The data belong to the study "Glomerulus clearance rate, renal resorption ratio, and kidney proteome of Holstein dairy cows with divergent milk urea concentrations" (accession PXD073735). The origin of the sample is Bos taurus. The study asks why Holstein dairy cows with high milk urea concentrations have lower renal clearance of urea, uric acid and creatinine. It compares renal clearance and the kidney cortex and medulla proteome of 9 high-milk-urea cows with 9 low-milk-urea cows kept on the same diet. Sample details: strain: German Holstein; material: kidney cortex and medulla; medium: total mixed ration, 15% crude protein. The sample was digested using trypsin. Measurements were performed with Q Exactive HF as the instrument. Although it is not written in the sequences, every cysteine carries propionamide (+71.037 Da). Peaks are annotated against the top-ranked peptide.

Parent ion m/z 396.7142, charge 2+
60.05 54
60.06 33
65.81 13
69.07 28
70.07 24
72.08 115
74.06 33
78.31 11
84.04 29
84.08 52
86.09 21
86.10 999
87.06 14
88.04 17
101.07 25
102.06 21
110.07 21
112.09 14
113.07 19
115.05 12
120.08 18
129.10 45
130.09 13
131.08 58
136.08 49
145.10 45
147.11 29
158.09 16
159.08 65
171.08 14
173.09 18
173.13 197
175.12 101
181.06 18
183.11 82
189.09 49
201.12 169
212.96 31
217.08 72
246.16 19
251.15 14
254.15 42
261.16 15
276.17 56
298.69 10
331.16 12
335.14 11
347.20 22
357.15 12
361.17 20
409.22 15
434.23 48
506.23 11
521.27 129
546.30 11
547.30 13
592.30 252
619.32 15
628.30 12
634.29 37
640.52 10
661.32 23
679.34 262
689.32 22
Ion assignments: S immonium at 60.05, T immonium at 74.06, L/I immonium at 86.10, R-17 immonium at 112.09, internal SA-28 at 131.08, internal AT-28 at 145.10, y1-17 at 158.09, internal SA at 159.08, internal AT at 173.09, a2 at 173.13, y1 at 175.12, b2-18 at 183.11, b2 at 201.12, b3-18 at 254.15, y2 at 276.17, y7-18^2 at 331.16, y3 at 347.20, y4 at 434.23, y5 at 521.27, y6 at 592.30, y7-18 at 661.32, y7 at 679.34
Peptide matches: {"ISASSATR": "almost certain"}
Mods: none
Intensity explained: 72%
Source protein: Paxillin (PXN, A0AAA9SQ71)
Residues: 256-263
Organism: Bos taurus